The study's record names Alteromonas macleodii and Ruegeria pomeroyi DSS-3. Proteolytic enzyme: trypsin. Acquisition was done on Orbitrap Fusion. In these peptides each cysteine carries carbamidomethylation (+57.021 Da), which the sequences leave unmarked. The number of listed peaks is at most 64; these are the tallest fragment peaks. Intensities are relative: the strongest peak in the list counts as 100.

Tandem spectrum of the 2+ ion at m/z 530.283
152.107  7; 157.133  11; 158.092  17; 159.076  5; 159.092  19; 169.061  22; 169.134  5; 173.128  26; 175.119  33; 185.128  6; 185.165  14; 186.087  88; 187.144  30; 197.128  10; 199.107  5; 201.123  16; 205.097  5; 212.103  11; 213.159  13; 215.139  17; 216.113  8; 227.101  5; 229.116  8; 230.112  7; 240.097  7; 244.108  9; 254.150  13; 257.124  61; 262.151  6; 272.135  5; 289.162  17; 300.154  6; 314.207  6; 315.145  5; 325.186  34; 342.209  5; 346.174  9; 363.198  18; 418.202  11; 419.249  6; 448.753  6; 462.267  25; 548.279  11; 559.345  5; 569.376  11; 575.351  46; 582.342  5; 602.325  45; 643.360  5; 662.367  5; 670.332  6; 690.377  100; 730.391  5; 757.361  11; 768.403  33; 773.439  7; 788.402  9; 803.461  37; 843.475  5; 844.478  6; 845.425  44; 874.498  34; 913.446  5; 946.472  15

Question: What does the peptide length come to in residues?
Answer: A total of 9 residues.

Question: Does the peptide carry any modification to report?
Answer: No reportable modification.

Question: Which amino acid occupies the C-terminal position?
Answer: Arginine, written R.

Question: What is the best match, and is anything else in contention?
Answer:
* LTGWAIENR: 0.99

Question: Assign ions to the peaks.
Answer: 158.092: y1-NH3, 159.092: imm W, 175.119: y1, 187.144: a2, 197.128: b2-H2O, 215.139: b2, 254.150: b3-H2O, 272.135: y2-NH3, 289.162: y2, 315.145: internal-GWA, 418.202: y3, 602.325: y5, 788.402: y6, 845.425: y7, 946.472: y8